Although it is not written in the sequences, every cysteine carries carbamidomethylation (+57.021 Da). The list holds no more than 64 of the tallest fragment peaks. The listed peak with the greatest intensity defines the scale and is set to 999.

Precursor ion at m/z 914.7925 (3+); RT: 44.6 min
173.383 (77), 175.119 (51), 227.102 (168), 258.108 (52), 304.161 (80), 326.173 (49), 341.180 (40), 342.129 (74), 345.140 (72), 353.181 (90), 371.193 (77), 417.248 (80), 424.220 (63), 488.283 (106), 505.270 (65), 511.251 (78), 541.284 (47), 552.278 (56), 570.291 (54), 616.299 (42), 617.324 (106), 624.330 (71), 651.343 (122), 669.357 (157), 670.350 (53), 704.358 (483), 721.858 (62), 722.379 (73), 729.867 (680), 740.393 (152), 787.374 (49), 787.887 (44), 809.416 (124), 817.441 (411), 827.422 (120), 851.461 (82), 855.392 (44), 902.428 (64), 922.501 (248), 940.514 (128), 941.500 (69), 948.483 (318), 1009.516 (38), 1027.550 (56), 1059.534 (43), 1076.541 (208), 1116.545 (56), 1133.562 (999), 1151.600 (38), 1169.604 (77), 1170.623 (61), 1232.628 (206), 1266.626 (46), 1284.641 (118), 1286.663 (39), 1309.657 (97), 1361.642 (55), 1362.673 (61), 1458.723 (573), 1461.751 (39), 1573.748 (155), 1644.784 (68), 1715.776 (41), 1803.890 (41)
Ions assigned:
ion	m/z
y1	175.119
int. PE	227.102
b2	258.108
y2	304.161
int. PEV	326.173
int. DPE	342.129
int. SAAD	345.140
b3-H2O	353.181
b3	371.193
y3	417.248
b4-H2O	424.220
y4	488.283
int. PEVGQ	511.251
b5-H2O	552.278
b5	570.291
y5	617.324
b6-H2O	651.343
b6	669.357
y6	704.358
b7-H2O	722.379
y13++	729.867
b7	740.393
y14++	787.374
b8-H2O	809.416
y7	817.441
b8	827.422
b9-H2O	922.501
b9	940.514
y8	948.483
b10	1027.550
y9	1076.541
y10-NH3	1116.545
y10	1133.562
b12-H2O	1151.600
b12	1169.604
y11	1232.628
b13-H2O	1266.626
b13	1284.641
y13	1458.723
y14	1573.748
y15	1644.784
Suggested sequence: EQIAQVASISAADPEVGQMISEAIER - firm, 99%
Mods: none | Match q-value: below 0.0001 | Taxon: Ferrimicrobium acidiphilum | Precursor neutral mass: 2741.356 Da

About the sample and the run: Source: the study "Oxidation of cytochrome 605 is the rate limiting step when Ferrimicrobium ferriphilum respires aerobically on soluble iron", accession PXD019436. The sample derives from Ferrimicrobium acidiphilum DSM 19497. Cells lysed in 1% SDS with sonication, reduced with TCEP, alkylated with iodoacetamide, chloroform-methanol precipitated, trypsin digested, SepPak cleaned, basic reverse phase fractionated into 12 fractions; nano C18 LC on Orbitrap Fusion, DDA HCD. Sample details: strain: DSM 19497; material: cells. Proteins were proteolysed with trypsin. The mass spectrometer used was Orbitrap Fusion, with HCD as the fragmentation method.